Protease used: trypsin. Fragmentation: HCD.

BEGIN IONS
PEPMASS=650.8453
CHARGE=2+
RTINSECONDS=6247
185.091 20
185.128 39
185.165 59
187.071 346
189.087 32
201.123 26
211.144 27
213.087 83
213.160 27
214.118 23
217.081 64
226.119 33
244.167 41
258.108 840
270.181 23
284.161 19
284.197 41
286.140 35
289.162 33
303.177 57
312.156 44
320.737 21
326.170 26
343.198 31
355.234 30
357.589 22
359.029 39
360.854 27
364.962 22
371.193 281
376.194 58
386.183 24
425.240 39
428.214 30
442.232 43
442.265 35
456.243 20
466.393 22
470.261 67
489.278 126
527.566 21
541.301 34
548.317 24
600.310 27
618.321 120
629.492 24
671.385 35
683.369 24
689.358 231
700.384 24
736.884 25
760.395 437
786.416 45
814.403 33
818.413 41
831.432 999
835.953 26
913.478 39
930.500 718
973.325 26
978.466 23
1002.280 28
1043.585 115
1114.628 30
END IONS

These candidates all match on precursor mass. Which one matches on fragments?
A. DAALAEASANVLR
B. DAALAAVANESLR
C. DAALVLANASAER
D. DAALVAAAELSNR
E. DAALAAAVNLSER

Option D: DAALVAAAELSNR. Count the b and y ions that match: 7 for A, 10 for B, 8 for C, 16 for D and 9 for E.

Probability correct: 0.99
What each peak is:
m/z 289.162: y(2)
m/z 376.194: y(3)
m/z 489.278: y(4)
m/z 618.321: y(5)
m/z 689.358: y(6)
m/z 760.395: y(7)
m/z 831.432: y(8)
m/z 930.500: y(9)
m/z 1043.585: y(10)
m/z 1114.628: y(11)
m/z 187.071: b(2)
m/z 258.108: b(3)
m/z 371.193: b(4)
m/z 470.261: b(5)
m/z 541.301: b(6)
m/z 683.369: b(8)
m/z 600.310: y(5)-H2O
m/z 814.403: y(8)-NH3
m/z 913.478: y(9)-NH3
m/z 343.198: a(4)
m/z 442.265: a(5)
m/z 185.128: internal AL
m/z 185.165: internal LV-CO
m/z 201.123: internal LS
m/z 213.160: internal LV
m/z 214.118: internal AAA
m/z 284.197: internal ALV
m/z 355.234: internal AALV